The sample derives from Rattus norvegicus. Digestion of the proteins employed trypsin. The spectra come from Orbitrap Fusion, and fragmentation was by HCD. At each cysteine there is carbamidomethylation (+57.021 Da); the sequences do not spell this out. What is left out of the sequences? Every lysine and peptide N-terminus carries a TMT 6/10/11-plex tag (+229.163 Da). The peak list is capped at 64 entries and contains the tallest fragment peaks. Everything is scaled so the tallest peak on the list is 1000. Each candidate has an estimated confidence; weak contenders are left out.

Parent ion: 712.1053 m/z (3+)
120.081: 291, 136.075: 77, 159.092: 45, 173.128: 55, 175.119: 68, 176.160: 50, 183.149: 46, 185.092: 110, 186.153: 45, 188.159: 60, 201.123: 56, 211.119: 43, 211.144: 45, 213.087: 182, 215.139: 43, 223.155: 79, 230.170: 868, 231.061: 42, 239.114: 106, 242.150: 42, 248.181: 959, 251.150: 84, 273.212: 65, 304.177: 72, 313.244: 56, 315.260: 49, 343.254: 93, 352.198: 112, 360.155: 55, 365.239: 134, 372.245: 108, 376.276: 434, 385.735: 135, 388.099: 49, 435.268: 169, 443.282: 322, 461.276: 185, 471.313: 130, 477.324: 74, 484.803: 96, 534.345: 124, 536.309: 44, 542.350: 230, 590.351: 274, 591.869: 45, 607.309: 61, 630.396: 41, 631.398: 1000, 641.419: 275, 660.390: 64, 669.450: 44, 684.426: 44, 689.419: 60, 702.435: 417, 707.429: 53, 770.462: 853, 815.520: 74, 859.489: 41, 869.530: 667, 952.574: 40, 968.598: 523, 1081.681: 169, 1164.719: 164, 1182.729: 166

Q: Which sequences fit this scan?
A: LQAVEVVITHLAPGTK
Certainty: firm

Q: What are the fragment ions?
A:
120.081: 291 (none), 136.075: 77 (none), 159.092: 45 (none), 173.128: 55 (none), 175.119: 68 (none), 176.160: 50 (none), 183.149: 46 (none), 185.092: 110 (none), 186.153: 45 (none), 188.159: 60 (none), 201.123: 56 (none), 211.119: 43 (internal TH-CO), 211.144: 45 (none), 213.087: 182 (none), 215.139: 43 (internal IT), 223.155: 79 (internal HL-CO), 230.170: 868 (cleaved tag), 231.061: 42 (none), 239.114: 106 (internal TH), 242.150: 42 (none), 248.181: 959 (none), 251.150: 84 (internal HL), 273.212: 65 (none), 304.177: 72 (none), 313.244: 56 (none), 315.260: 49 (a1), 343.254: 93 (b1), 352.198: 112 (internal ITH), 360.155: 55 (none), 365.239: 134 (none), 372.245: 108 (none), 376.276: 434 (y1), 385.735: 135 (none), 388.099: 49 (none), 435.268: 169 (none), 443.282: 322 (none), 461.276: 185 (none), 471.313: 130 (b2), 477.324: 74 (y2), 484.803: 96 (none), 534.345: 124 (y3), 536.309: 44 (none), 542.350: 230 (b3), 590.351: 274 (none), 591.869: 45 (none), 607.309: 61 (none), 630.396: 41 (none), 631.398: 1000 (y4), 641.419: 275 (b4), 660.390: 64 (none), 669.450: 44 (none), 684.426: 44 (y5-H2O), 689.419: 60 (none), 702.435: 417 (y5), 707.429: 53 (none), 770.462: 853 (b5), 815.520: 74 (y6), 859.489: 41 (none), 869.530: 667 (b6), 952.574: 40 (y7), 968.598: 523 (b7), 1081.681: 169 (b8), 1164.719: 164 (b9-H2O), 1182.729: 166 (b9)

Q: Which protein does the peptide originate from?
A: Calcium-regulated heat stable protein 1 (Carhsp1, Q9WU49), residues 121 to 136.

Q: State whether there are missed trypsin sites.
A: The peptide contains none.

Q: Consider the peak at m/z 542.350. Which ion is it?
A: You are looking at b3 at m/z 542.350, which corresponds to the first 3 residues (LQA), charge 1+.